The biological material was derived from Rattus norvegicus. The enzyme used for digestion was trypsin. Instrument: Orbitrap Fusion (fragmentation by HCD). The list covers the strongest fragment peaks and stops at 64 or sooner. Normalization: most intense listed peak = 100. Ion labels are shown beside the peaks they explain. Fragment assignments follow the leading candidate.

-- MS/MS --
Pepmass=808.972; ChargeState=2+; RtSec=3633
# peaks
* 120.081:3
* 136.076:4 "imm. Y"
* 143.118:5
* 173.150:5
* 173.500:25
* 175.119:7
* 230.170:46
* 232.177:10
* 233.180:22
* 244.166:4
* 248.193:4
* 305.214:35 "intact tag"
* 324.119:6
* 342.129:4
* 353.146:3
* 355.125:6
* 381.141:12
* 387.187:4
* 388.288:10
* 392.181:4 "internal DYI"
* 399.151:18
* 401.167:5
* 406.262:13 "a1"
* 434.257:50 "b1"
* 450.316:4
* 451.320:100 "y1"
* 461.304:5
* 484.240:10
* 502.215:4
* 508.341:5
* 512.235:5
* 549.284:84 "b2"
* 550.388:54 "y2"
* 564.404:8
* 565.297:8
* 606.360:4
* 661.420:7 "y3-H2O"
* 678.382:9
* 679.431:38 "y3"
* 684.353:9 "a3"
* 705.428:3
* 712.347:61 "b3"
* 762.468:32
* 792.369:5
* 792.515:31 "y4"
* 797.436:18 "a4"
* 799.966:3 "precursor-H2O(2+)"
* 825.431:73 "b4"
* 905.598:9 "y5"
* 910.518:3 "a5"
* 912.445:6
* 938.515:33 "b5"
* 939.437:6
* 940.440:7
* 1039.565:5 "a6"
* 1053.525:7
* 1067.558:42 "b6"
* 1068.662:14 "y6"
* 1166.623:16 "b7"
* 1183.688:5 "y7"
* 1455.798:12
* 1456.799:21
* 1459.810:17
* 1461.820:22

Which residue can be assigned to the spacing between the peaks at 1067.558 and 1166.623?
The match is valine (V): gap 99.065, residue mass 99.068.

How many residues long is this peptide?
8 residues in total.

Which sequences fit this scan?
1) [+304.2071]-EDYIIEVK[+304.2071] (prob. 99%)

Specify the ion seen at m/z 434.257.
m/z: 434.257 | Ion: b1 | Description: the first residue (E), charge 1+

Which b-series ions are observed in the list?
b1, b2, b3, b4, b5, b6 and b7.

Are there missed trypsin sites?
Zero.